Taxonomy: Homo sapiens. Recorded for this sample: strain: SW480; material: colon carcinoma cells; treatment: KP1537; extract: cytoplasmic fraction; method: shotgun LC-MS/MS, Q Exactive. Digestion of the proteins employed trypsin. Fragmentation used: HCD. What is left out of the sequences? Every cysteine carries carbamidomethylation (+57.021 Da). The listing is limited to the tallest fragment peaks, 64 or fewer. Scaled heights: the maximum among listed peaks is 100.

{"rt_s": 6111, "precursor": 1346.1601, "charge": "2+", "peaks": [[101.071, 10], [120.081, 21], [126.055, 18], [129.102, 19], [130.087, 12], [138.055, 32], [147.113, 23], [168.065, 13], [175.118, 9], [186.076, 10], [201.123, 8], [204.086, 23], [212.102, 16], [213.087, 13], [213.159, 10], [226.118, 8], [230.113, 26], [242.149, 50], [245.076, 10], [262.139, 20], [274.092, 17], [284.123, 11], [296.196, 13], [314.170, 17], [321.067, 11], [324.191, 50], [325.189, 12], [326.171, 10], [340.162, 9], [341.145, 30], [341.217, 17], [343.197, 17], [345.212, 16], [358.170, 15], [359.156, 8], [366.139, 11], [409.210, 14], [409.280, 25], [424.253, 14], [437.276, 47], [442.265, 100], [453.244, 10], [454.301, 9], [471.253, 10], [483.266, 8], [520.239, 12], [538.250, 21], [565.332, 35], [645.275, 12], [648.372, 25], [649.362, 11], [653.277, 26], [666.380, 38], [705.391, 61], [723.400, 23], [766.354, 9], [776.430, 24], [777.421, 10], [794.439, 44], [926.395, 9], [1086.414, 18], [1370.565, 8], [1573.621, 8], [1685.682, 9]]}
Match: (pyro)-QLVLQTGALVLSDNGICCIDEFDK
Assignment confidence: 0.99
Mods: cyclisation to pyroglutamate on the N-terminus | Precursor mass error: +4.6 ppm | Explained intensity: 72% | Bonds covered: 15 of 23 | Protein match: DNA replication licensing factor MCM4 (MCM4, P33991) | Location: 555-578 | Organism: Homo sapiens | Neutral mass: 2690.306 Da | Residues the ladder does not order: Q1-V3, L9-D13, N14-I16
Labelled peaks:
147.113: y1
262.139: y2
409.210: y3
538.250: y4
653.277: y5
766.354: y6
926.395: y7
1086.414: y8
1370.565: y11
324.191: b3
437.276: b4
565.332: b5
666.380: b6
723.400: b7
794.439: b8
129.102: y1-H2O
130.087: y1-NH3
520.239: y4-H2O
648.372: b6-H2O
705.391: b7-H2O
776.430: b8-H2O
296.196: a3
409.280: a4
201.123: internal LS
212.102: internal QT-H2O
213.159: internal LV
230.113: internal QT
242.149: internal LQ
245.076: internal DE
321.067: internal CC
325.189: internal LQT-H2O
341.217: internal VLQ
343.197: internal LQT
358.170: internal QTGA
442.265: internal VLQT
454.301: internal LVLQ
101.071: imm. Q
120.081: imm. F